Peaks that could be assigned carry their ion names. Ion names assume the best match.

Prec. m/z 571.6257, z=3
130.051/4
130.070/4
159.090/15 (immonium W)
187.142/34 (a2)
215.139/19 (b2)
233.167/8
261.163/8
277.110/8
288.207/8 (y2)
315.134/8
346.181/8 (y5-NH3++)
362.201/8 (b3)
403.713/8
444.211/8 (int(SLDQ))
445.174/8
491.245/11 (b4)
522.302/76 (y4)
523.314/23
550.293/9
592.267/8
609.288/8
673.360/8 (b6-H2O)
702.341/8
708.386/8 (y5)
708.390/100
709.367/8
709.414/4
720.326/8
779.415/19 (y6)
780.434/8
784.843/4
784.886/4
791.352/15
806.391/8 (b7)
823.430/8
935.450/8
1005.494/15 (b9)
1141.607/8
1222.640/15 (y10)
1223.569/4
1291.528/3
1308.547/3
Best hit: TIFESLDQAWSFLR
Reliability: very high, 99%
PTMs: none
Formula: C80H117N19O23
Calculated mass: 1711.8570 Da
Precursor mass error: -1.0 ppm
Cleavages seen: 8 of 13
Precursor neutral mass: 1711.855 Da
Stretches of unproven order: T1-I2, S5-D7, S11-F12, L13-R14

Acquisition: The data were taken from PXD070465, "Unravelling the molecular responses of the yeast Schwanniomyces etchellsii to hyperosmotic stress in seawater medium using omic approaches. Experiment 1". Conditions of this sample: organism: Schwanniomyces etchellsii; strain: CECT 11406; material: yeast cells. Peptides were produced with trypsin as the protease. The instrument was TripleTOF 6600+.